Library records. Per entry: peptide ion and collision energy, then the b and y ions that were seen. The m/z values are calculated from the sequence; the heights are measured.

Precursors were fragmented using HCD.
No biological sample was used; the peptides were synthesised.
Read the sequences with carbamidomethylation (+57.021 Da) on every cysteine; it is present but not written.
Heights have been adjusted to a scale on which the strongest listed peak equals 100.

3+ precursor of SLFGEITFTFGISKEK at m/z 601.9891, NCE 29
(147.113 | 2)[y(1)] (201.123 | 35)[b(2)] (276.155 | 2)[y(2)]
(348.192 | 3)[b(3)] (404.250 | 3)[y(3)] (404.732 | 2)[y(7)²⁺]
(455.256 | 1)[y(8)²⁺] (491.282 | 9)[y(4)] (528.790 | 3)[y(9)²⁺]
(579.314 | 9)[y(10)²⁺] (604.366 | 2)[y(5)] (635.856 | 12)[y(11)²⁺]
(661.388 | 12)[y(6)] (700.377 | 9)[y(12)²⁺] (728.888 | 47)[y(13)²⁺]
(802.422 | 100)[y(14)²⁺] (808.456 | 10)[y(7)] (909.504 | 14)[y(8)]
(1056.572 | 13)[y(9)] (1157.620 | 20)[y(10)] (1270.704 | 4)[y(11)]

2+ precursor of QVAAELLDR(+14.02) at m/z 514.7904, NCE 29
(189.135 | 15)[y(1)] (228.134 | 17)[b(2)] (299.171 | 6)[b(3)]
(304.162 | 10)[y(2)] (365.708 | 2)[y(6)²⁺] (370.208 | 1)[b(4)]
(401.227 | 2)[y(7)²⁺] (417.246 | 26)[y(3)] (530.330 | 41)[y(4)]
(659.372 | 43)[y(5)] (730.409 | 38)[y(6)] (801.446 | 100)[y(7)]
(900.515 | 5)[y(8)]

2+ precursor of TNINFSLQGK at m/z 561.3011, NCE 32
(147.113 | 5)[y(1)] (204.134 | 21)[y(2)] (216.098 | 100)[b(2)]
(329.182 | 11)[b(3)] (332.193 | 22)[y(3)] (443.225 | 3)[b(4)]
(445.277 | 14)[y(4)] (532.309 | 32)[y(5)] (590.293 | 4)[b(5)]
(679.377 | 39)[y(6)] (793.420 | 68)[y(7)] (906.504 | 40)[y(8)]
(1020.547 | 3)[y(9)]

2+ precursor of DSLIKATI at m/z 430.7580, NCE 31
(132.102 | 84)[y(1)] (203.066 | 47)[b(2)] (233.150 | 19)[y(2)]
(273.186 | 3)[y(5)²⁺] (304.187 | 4)[y(3)] (316.150 | 22)[b(3)]
(329.729 | 5)[y(6)²⁺] (429.234 | 9)[b(4)] (432.282 | 100)[y(4)]
(545.366 | 96)[y(5)] (628.366 | 18)[b(6)] (658.450 | 21)[y(6)]
(729.414 | 12)[b(7)]

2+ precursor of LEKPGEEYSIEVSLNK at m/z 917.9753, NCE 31
(147.113 | 26)[y(1)] (243.134 | 27)[b(2)] (261.156 | 60)[y(2)]
(371.229 | 6)[b(3)] (374.240 | 18)[y(3)] (461.272 | 46)[y(4)]
(468.282 | 6)[b(4)] (560.340 | 24)[y(5)] (689.383 | 28)[y(6)]
(732.864 | 32)[y(13)²⁺] (796.912 | 54)[y(14)²⁺] (802.467 | 9)[y(7)]
(889.499 | 23)[y(8)] (1033.484 | 18)[b(9)] (1052.562 | 19)[y(9)]
(1146.568 | 6)[b(10)] (1181.605 | 13)[y(10)] (1275.610 | 9)[b(11)]
(1310.647 | 8)[y(11)] (1367.669 | 17)[y(12)] (1374.679 | 6)[b(12)]
(1461.711 | 12)[b(13)] (1464.722 | 100)[y(13)]

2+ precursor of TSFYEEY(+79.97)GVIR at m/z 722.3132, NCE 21
(175.119 | 15)[y(1)] (189.087 | 11)[b(2)] (288.203 | 12)[y(2)]
(336.155 | 23)[b(3)] (387.271 | 3)[y(3)] (444.293 | 11)[y(4)]
(499.219 | 19)[b(4)] (554.739 | 10)[y(8)²⁺] (628.261 | 100)[b(5)]
(671.789 | 11)[y(10)²⁺] (687.323 | 21)[y(5)] (757.304 | 3)[b(6)]
(816.365 | 33)[y(6)] (945.408 | 46)[y(7)] (1000.334 | 3)[b(7)]
(1108.471 | 57)[y(8)] (1156.423 | 3)[b(9)] (1255.539 | 12)[y(9)]
(1269.508 | 6)[b(10)]

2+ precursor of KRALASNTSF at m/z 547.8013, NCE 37
(166.086 | 100)[y(1)] (253.118 | 77)[y(2)] (285.203 | 9)[b(2)]
(314.200 | 6)[b(6)²⁺] (356.240 | 4)[b(3)] (371.222 | 12)[b(7)²⁺]
(421.746 | 9)[b(8)²⁺] (465.262 | 6)[b(9)²⁺] (469.325 | 17)[b(4)]
(540.362 | 33)[b(5)] (627.394 | 33)[b(6)] (741.437 | 93)[b(7)]
(842.484 | 22)[b(8)] (929.516 | 12)[b(9)] (966.500 | 3)[y(9)]

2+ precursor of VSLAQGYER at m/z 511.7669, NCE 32
(175.119 | 11)[y(1)] (187.108 | 23)[b(2)] (300.192 | 7)[b(3)]
(304.162 | 3)[y(2)] (326.656 | 3)[y(5)²⁺] (371.229 | 5)[b(4)]
(467.225 | 5)[y(3)] (524.246 | 46)[y(4)] (652.305 | 55)[y(5)]
(723.342 | 100)[y(6)] (836.426 | 51)[y(7)] (923.458 | 54)[y(8)]

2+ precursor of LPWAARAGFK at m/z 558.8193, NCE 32
(147.113 | 4)[y(1)] (211.144 | 8)[b(2)] (294.181 | 1)[y(2)]
(397.223 | 2)[b(3)] (422.240 | 1)[y(4)] (453.751 | 13)[y(8)²⁺]
(468.261 | 1)[b(4)] (502.277 | 100)[y(9)²⁺] (578.341 | 2)[y(5)]
(649.378 | 9)[y(6)] (720.415 | 27)[y(7)] (906.494 | 32)[y(8)]
(970.526 | 2)[b(9)] (1003.547 | 6)[y(9)]

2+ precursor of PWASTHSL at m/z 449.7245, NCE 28
(110.071 | 17)[H immonium] (132.102 | 82)[y(1)] (219.134 | 100)[y(2)]
(284.139 | 39)[b(2)] (340.661 | 24)[b(6)²⁺] (355.176 | 8)[b(3)]
(356.193 | 17)[y(3)] (384.177 | 17)[b(7)²⁺] (544.273 | 16)[y(5)]
(615.310 | 68)[y(6)] (801.389 | 47)[y(7)]

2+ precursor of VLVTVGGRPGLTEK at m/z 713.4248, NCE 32
(147.113 | 10)[y(1)] (213.160 | 100)[b(2)] (276.155 | 5)[y(2)]
(312.228 | 16)[b(3)] (377.203 | 7)[y(3)] (413.276 | 16)[b(4)]
(457.756 | 3)[y(9)²⁺] (507.291 | 11)[y(10)²⁺] (512.344 | 1)[b(5)]
(557.814 | 37)[y(11)²⁺] (607.349 | 59)[y(12)²⁺] (644.361 | 14)[y(6)]
(663.891 | 21)[y(13)²⁺] (782.488 | 10)[b(8)] (800.462 | 2)[y(7)]
(857.484 | 12)[y(8)] (914.505 | 79)[y(9)] (1013.574 | 39)[y(10)]
(1049.647 | 3)[b(11)] (1114.621 | 77)[y(11)] (1150.694 | 3)[b(12)]
(1213.690 | 38)[y(12)] (1279.737 | 5)[b(13)] (1326.774 | 2)[y(13)]

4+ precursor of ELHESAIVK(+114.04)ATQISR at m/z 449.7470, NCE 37
(175.119 | 45)[y(1)] (262.151 | 53)[y(2)] (375.235 | 57)[y(3)]
(380.193 | 30)[b(3)] (459.262 | 17)[y(7)²⁺] (503.294 | 33)[y(4)]
(508.796 | 7)[y(8)²⁺] (509.235 | 15)[b(4)] (596.267 | 15)[b(5)]
(604.341 | 61)[y(5)] (667.305 | 37)[b(6)] (675.378 | 100)[y(6)]
(780.389 | 12)[b(7)] (879.457 | 5)[b(8)] (917.516 | 24)[y(7)]

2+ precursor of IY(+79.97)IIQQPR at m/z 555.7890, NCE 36
(175.119 | 8)[y(1)] (272.172 | 28)[y(2)] (357.121 | 100)[b(2)]
(400.230 | 21)[y(3)] (470.205 | 29)[b(3)] (528.289 | 43)[y(4)]
(583.289 | 4)[b(4)] (641.373 | 57)[y(5)] (754.457 | 92)[y(6)]
(997.487 | 53)[y(7)]